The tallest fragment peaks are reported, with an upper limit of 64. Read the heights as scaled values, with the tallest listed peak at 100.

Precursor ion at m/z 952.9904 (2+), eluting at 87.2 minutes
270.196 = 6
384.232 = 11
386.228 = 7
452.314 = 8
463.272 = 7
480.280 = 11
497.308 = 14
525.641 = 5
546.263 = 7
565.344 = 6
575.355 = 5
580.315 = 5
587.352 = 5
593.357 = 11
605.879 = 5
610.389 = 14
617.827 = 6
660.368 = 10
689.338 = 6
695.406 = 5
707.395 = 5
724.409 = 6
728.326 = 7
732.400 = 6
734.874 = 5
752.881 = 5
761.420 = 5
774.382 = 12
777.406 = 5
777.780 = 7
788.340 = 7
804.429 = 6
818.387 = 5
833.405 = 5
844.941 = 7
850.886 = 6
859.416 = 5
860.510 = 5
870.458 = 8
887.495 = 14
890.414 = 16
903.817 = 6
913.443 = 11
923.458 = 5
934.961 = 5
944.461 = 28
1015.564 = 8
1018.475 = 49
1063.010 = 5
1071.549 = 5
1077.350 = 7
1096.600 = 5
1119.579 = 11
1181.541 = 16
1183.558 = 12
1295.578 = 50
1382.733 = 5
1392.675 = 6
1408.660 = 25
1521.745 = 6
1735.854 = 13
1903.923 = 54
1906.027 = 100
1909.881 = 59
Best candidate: AVVNLINYQDDAELATR (secure)
Modified residues: none | Chemical formula: C82H133N23O29 | Calculated monoisotopic mass: 1903.9640 Da | Precursor error: +1.2 ppm | Bonds covered: 8 of 16 | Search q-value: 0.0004 | From protein: Catenin beta-1 (CTNNB1, P35222) | Measured neutral mass: 1903.966 Da | Peptide ends: one end was not made by the enzyme
Assigned peaks: b_5-NH3 (480.280), b_5 (497.308), b_6-NH3 (593.357), b_6 (610.389), y_6 (660.368), b_7-NH3 (707.395), y_14++ (818.387), y_15-NH3++ (859.416), b_8-NH3 (870.458), b_8 (887.495), y_8 (890.414), parent-NH3++ (944.461), b_9 (1015.564), y_9 (1018.475), y_10 (1181.541), y_11 (1295.578), y_12 (1408.660), y_13 (1521.745)

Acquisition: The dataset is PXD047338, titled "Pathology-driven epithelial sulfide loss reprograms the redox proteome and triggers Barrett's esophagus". The sample was prepared from Homo sapiens. Experimental condition: material: esophageal biopsy. Proteins were subjected to digestion with trypsin. Instrument used: timsTOF Pro 2.